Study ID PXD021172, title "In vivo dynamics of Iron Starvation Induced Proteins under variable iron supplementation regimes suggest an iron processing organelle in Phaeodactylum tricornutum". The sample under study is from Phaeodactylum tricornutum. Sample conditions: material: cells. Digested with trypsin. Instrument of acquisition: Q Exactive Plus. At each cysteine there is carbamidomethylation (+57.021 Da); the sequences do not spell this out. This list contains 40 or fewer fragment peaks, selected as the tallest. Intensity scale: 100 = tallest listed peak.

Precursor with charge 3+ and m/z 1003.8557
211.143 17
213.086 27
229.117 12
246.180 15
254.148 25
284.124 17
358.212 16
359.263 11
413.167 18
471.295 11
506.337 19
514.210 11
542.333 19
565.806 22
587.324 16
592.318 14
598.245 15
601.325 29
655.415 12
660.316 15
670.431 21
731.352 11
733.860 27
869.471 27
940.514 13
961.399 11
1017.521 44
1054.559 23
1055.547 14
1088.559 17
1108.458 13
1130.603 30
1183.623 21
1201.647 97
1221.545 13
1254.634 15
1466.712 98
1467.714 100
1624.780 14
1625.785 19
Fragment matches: 211.14 [int PL]; 213.09 [int PD]; 229.12 [b2]; 246.18 [y2]; 284.12 [int APD]; 358.21 [int PLF]; 359.26 [y3]; 413.17 [b4-H2O]; 471.30 [int PLFL]; 506.34 [y4]; 514.21 [b5-H2O]; 542.33 [int PLFLA]; 565.81 [b10²⁺]; 592.32 [b11-H2O²⁺]; 598.25 [int PDAENA]; 601.33 [b11²⁺]; 655.42 [int PLFLAI]; 660.32 [b6]; 733.86 [y13²⁺]; 869.47 [y7]; 940.51 [y8]; 1017.52 [b9]; 1054.56 [y9]; 1130.60 [b10]; 1183.62 [b11-H2O]; 1201.65 [b11]; 1254.63 [y11]; 1466.71 [y13]; 1467.71 [y13 isotope]; 1624.78 [y15]; 1625.79 [y15 isotope]
Rank 1: LDDSTKPLFLAIASAPDAENASFEFLVK, probability 0.99
Modifications: none
Monoisotopic mass: 3008.5383 Da
Precursor mass error: +2.3 ppm
Intensity explained: 85%
Bonds covered: 14 of 27
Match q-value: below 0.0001
Protein: Oxidoreductase FAD/NAD(P)-binding domain-containing protein (PTTT1_LOCUS20174, A0A8J9SUX6)
Protein positions: 52-79
Species: Phaeodactylum tricornutum
Order not fixed by the main ion series: L1-D2, D3-K6, P7-F9, I12-A13, S14-A15, P16-D17, A18-E19, S22-E24, V27-K28